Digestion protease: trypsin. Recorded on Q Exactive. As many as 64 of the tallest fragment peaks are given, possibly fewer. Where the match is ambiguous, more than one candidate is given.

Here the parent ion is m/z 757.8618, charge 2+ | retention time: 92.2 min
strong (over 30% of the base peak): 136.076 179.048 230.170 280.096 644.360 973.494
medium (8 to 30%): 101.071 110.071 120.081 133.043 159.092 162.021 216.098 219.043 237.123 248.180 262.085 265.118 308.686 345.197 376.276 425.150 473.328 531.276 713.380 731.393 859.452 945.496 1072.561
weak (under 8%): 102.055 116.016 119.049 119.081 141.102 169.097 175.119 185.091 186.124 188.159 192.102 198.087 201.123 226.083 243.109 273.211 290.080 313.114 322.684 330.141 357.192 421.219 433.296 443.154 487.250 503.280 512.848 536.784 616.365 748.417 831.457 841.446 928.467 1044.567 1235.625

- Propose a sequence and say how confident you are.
  #1 [TMT6plex]-DWLSQNVYTC[Carbamidomethyl] (0.99)

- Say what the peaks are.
  101.071 [imm(Q)], 133.043 [imm(C(cam))], 136.076 [imm(Y)], 159.092 [imm(W)], 179.048 [y1], 198.087 [int(SQ-H2O)], 201.123 [int(LS)], 216.098 [int(SQ)], 230.170 [tag ion], 237.123 [int(YT-CO)], 243.109 [int(QN)], 262.085 [y2-H2O], 265.118 [int(YT)], 280.096 [y2], 330.141 [int(SQN)], 345.197 [b1], 425.150 [y3-H2O], 443.154 [y3], 503.280 [a2], 531.276 [b2], 616.365 [a3], 644.360 [b3], 713.380 [b4-H2O], 731.393 [b4], 831.457 [a5], 841.446 [b5-H2O], 859.452 [b5], 945.496 [a6], 973.494 [b6], 1044.567 [a7], 1072.561 [b7], 1235.625 [b8]